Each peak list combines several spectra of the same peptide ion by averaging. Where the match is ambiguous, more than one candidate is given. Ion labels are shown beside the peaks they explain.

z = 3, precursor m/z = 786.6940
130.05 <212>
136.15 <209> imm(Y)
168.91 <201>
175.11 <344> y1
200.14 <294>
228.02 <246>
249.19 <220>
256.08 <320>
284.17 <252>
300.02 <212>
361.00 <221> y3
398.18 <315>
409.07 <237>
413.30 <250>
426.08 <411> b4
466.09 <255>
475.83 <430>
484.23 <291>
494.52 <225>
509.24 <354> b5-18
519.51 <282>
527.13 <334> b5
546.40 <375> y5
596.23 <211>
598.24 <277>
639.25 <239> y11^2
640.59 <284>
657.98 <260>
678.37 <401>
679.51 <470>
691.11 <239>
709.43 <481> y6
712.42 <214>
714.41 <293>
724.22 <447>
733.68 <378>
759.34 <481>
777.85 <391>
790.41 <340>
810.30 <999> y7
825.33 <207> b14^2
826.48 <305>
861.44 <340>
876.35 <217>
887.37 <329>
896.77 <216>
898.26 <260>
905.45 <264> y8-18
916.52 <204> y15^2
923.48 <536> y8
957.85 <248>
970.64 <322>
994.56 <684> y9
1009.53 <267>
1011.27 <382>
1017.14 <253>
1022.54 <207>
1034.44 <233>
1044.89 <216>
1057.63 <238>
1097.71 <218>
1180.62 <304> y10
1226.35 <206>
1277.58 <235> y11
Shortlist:
1. Q(pyro)SVQTYFDEPWALTYANADR (prob. 0.99)
Modified residues: cyclisation to pyroglutamate on Q1
Elemental formula: C107H148N26O35
Explained intensity: 32%
Cleavages seen: 11 of 19
Protein's organism: Escherichia coli

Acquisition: The biological material was derived from Escherichia coli. Frag. method: HCD. Fragment masses are of low resolution, good to about 0.5 m/z.